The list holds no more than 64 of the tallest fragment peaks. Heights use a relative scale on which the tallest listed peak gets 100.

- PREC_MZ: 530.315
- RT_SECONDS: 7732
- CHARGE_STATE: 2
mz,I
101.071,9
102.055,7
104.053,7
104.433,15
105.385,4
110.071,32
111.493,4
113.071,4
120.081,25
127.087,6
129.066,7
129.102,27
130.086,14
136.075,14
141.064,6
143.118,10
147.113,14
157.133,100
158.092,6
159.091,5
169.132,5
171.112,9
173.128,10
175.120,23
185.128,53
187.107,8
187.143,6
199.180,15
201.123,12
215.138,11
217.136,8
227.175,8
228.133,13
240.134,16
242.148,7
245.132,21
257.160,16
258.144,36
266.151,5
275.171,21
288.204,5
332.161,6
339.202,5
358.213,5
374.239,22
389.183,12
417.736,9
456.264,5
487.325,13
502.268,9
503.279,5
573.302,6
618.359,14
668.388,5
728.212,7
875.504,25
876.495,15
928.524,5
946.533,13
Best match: LAGSLMLVQK, 99%
PTMs: none
Monoisotopic mass: 1058.6158 Da
Share of listed intensity explained: 62%
Backbone bonds with an ion: 8 of 9
Species: Bordetella bronchiseptica
What each peak is:
101.071 Imm-Q
104.053 Imm-M
129.066 AG internal
129.102 y1-H2O
130.086 y1-NH3
147.113 y1
157.133 a2
173.128 SL-CO internal
185.128 b2
201.123 SL internal
217.136 LM-CO internal
228.133 VQ internal
242.148 b3
245.132 LM internal
257.160 y2-H2O
258.144 y2-NH3
275.171 y2
332.161 SLM internal
358.213 LML internal
374.239 y3
389.183 GSLM internal
487.325 y4
573.302 b6
618.359 y5
668.388 b7-H2O
875.504 y8
928.524 y9-H2O
946.533 y9

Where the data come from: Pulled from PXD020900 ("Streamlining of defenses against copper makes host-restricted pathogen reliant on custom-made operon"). The material is from Bordetella bronchiseptica. The study examines how Bordetella species cope with copper excess. Bacteria grown in Stainer-Scholte medium with or without 2 mM CuSO4 were analysed by shotgun proteomics of soluble and insoluble fractions to find copper-induced proteins. Sample conditions: material: cells; medium: Stainer-Scholte medium. Digestion protease: trypsin. Measured on Q Exactive.